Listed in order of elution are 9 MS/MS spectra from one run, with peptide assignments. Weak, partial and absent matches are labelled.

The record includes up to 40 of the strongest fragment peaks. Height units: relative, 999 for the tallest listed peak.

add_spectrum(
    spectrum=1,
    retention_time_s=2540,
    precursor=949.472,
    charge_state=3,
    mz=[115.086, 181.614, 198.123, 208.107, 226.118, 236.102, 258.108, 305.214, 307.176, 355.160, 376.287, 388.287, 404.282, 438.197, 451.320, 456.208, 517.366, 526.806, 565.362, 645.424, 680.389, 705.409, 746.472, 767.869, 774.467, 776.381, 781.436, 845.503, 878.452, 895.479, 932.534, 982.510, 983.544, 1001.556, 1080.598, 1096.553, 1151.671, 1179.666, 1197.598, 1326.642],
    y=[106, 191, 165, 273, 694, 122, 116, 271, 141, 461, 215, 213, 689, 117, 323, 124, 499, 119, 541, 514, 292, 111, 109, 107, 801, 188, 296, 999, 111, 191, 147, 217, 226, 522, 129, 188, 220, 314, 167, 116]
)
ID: [TMTpro]-VLQEASS[Phospho]PVPQETNSNTDNK[TMTpro], probability 90%
Residues whose order the peaks leave open: S7-V9, P10-Q11
Ion assignments:
y1+	451.320
y2+	565.362
y3+	680.389
y4+	781.436
y5+	895.479
y6+	982.510
y7+	1096.553
y8+	1197.598
y9+	1326.642
y11++	776.381
b1+	404.282
b2+	517.366
b3+	645.424
b4+	774.467
b5+	845.503
b6+	932.534
y5-NH3+	878.452
y11-NH3++	767.869
b7-H3PO4+	1001.556
a1+	376.287
a4+	746.472
internal PQ-CO	198.123
internal PQ	226.118
internal QE	258.108
internal PQE	355.160
internal PQET	456.208
whole tag	305.214

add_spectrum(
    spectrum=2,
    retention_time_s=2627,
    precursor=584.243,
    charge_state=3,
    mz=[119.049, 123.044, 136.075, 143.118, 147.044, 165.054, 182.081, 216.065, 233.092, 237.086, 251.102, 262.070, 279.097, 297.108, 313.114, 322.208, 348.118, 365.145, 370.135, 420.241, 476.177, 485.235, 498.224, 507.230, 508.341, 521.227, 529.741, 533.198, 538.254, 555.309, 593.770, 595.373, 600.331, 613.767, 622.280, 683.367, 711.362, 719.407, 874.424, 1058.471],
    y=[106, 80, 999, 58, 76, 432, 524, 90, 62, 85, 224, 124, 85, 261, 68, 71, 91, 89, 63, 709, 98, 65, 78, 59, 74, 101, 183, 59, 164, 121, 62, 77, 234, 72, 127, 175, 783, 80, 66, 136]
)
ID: [TMTpro]-DYQYS[Phospho]DQGIDY, probability 95%
Protein's organism: Homo sapiens | Residues whose order the peaks leave open: Y2-Q3, S5-I9
Ion assignments:
y1+	182.081
y2+	297.108
b1+	420.241
b3+	711.362
b4+	874.424
y2-H2O+	279.097
b6-H3PO4+	1058.471
a2+	555.309
a3+	683.367
imm. Y	136.075

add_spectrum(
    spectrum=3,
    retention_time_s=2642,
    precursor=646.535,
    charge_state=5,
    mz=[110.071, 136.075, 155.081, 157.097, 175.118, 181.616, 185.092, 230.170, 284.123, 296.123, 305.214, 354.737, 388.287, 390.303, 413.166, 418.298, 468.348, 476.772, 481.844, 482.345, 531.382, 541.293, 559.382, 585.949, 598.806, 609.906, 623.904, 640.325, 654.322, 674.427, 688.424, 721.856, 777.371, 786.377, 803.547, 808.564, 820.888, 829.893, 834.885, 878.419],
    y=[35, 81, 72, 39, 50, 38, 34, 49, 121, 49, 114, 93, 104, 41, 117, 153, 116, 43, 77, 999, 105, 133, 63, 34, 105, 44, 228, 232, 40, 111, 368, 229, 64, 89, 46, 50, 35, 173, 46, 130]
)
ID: no confident match

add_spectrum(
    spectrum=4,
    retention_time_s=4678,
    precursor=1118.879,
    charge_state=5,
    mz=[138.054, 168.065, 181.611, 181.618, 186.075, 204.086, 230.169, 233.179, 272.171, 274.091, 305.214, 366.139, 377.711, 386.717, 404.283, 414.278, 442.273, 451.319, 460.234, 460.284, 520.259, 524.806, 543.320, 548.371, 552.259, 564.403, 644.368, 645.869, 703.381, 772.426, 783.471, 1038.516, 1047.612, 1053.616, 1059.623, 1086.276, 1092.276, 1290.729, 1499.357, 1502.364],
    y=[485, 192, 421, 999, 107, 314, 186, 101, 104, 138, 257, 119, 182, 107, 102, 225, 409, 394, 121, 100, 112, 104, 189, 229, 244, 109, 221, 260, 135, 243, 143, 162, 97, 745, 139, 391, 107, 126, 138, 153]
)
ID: unknown

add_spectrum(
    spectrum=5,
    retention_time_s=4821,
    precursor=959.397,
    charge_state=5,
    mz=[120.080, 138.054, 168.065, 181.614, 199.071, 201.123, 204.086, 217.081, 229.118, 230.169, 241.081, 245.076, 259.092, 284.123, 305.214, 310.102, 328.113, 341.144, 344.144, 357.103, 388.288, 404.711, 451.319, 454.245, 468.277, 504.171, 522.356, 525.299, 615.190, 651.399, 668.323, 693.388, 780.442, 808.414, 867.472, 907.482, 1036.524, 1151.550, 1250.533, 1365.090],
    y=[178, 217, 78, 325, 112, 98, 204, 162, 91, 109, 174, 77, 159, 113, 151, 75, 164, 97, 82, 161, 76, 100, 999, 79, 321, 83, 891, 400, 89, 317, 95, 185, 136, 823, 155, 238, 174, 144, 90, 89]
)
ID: no reliable match

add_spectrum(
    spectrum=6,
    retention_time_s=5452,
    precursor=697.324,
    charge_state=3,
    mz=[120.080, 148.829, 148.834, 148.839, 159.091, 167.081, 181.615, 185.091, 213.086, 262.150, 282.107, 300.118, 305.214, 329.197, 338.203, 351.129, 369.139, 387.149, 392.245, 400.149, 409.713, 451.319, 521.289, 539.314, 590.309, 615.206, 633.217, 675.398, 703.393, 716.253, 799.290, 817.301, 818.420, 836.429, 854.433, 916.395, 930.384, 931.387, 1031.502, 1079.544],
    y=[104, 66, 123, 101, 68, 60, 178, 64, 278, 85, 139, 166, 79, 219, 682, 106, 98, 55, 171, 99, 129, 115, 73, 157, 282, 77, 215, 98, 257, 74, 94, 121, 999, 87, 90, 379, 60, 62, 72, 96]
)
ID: no reliable match

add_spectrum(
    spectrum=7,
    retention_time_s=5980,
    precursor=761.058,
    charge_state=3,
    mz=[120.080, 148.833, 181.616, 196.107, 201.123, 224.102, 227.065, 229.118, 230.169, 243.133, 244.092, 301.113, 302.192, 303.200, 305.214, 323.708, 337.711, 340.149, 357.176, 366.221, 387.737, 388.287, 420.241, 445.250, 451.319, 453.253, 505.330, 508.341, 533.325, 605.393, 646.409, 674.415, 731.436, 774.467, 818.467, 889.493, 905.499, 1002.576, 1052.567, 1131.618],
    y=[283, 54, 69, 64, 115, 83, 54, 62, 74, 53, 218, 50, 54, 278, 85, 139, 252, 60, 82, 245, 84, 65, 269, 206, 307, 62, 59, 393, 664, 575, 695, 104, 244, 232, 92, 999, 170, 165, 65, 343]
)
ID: none found

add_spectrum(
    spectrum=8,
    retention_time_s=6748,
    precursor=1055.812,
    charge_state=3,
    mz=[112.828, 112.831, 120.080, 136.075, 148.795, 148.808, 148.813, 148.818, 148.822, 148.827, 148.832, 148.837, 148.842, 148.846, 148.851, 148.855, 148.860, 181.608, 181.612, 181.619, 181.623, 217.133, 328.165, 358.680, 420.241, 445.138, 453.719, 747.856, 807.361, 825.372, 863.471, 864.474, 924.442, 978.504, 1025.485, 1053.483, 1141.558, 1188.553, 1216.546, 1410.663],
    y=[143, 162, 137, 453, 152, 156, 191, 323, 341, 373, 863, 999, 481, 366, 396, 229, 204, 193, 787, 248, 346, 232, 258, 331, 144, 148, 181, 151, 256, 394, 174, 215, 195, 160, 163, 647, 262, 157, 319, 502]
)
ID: unidentified

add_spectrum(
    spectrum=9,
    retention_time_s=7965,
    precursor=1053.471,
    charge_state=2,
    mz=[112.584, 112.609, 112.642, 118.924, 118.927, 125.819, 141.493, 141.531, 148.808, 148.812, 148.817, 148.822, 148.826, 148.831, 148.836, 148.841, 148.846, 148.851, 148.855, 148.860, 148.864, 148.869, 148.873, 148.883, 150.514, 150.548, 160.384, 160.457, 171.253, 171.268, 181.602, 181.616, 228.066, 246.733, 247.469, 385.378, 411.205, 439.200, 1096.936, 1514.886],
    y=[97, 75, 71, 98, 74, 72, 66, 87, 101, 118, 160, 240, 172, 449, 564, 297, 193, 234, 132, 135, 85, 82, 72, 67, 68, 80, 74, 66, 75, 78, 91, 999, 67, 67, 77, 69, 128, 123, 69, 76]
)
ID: not identified

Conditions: In terms of species, the sample is from Homo sapiens. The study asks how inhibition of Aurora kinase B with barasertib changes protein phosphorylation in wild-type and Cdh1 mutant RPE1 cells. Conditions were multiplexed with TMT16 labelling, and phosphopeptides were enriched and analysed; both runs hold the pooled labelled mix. Experimental condition: strain: RPE1; material: cells; tmt mix: wild type and Cdh1 mutant, barasertib and untreated. The peptides result from digestion with trypsin. Recorded with HCD fragmentation (instrument: Orbitrap Eclipse).